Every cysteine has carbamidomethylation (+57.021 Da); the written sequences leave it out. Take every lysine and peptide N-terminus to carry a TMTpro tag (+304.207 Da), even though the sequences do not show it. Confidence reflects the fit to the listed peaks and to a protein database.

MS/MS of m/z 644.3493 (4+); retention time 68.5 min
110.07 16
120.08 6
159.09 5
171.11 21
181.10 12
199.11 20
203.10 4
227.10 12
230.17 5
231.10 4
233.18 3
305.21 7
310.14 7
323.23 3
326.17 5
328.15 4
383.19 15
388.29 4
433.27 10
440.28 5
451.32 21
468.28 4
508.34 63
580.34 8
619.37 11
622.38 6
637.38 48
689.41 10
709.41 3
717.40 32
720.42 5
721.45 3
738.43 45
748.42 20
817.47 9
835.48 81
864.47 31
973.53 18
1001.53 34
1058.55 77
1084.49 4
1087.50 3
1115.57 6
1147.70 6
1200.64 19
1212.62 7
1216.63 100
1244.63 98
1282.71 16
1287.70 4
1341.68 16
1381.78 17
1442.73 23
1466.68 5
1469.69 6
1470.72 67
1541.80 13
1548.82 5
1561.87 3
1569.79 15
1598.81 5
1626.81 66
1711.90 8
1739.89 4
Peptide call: QFHFHGWPEVGIPTEGK
Assignment confidence: 0.99
Elemental formula: C109[13C]14H178N26[15N]4O30
Mass error: +0.2 ppm
Intensity explained: 87%
Bond coverage: 16 of 16
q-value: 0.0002
Neutral mass: 2573.368 Da
Fragment assignments: 110.07: H immonium, 120.08: F immonium, 159.09: W immonium, 171.11: internal GI, 181.10: internal PT-H2O, 199.11: internal PT, 203.10: internal TE-CO, 227.10: internal PE, 231.10: internal TE, 305.21: intact tag, 310.14: internal PTE-H2O, 326.17: internal PEV, 328.15: internal PTE, 383.19: internal PEVG, 433.27: b1, 451.32: y1, 508.34: y2, 580.34: b2, 619.37: y3-H2O, 637.38: y3, 689.41: a3, 717.40: b3, 720.42: y4-H2O, 738.43: y4, 817.47: y5-H2O, 835.48: y5, 864.47: b4, 973.53: a5, 1001.53: b5, 1058.55: b6, 1216.63: a7, 1244.63: b7, 1341.68: b8, 1442.73: a9, 1470.72: b9, 1541.80: a10, 1569.79: b10, 1598.81: a11, 1626.81: b11, 1711.90: a12, 1739.89: b12
Probably co-isolated: VKDTDDVPM[+15.9949]ILVGNK, 4+, precursor 643.88. Ions: 622.38: y3, 721.45: y4, 1282.71: b6, 1381.78: b7

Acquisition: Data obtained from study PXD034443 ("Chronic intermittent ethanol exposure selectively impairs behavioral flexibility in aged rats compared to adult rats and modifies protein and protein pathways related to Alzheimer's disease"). Source organism: Rattus norvegicus. Experimental condition: material: hippocampus; time: aged (70 weeks old at start); tmt mix: ethanol gavage and water gavage rats; fraction: 9. Proteins were digested with trypsin. The instrument was Q Exactive HF.